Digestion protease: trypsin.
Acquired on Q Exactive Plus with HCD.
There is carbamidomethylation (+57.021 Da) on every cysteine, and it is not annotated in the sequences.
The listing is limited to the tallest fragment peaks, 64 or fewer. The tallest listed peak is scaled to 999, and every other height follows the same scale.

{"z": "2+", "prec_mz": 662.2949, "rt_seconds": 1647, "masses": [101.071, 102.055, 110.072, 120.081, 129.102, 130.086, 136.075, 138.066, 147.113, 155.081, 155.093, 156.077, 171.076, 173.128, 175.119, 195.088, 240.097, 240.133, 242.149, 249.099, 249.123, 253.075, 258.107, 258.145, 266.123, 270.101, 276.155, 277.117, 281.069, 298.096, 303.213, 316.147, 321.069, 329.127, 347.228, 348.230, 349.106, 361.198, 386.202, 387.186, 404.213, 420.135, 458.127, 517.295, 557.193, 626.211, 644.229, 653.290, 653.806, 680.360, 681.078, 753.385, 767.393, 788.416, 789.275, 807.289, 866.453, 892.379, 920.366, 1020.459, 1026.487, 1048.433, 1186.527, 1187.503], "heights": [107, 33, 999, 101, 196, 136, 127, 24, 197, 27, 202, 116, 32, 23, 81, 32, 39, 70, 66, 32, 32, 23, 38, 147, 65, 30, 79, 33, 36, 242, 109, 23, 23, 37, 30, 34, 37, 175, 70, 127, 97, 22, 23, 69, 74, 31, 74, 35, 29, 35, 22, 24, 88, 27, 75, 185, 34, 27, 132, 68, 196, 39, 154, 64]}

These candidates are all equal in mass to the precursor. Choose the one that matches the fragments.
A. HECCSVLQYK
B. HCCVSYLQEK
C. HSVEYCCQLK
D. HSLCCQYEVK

B = HCCVSYLQEK.

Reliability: 99%
Peak annotations:
ion	m/z
immonium Q	101.071
immonium E	102.055
immonium H	110.072
y1-H2O+	129.102
y1-NH3+	130.086
immonium Y	136.075
y1+	147.113
QE-H2O internal	240.097
LQ internal	242.149
QE internal	258.107
y2-H2O+	258.145
a2+	270.101
y2+	276.155
b2+	298.096
CC internal	321.069
y3-H2O+	386.202
y3-NH3+	387.186
y3+	404.213
CCV internal	420.135
b3+	458.127
y4+	517.295
b4+	557.193
b5-H2O+	626.211
b5+	644.229
precursor-H2O++	653.290
y5+	680.360
y6+	767.393
b6-H2O+	789.275
b6+	807.289
y7+	866.453
a7+	892.379
b7+	920.366
y8+	1026.487
b8+	1048.433
y9+	1186.527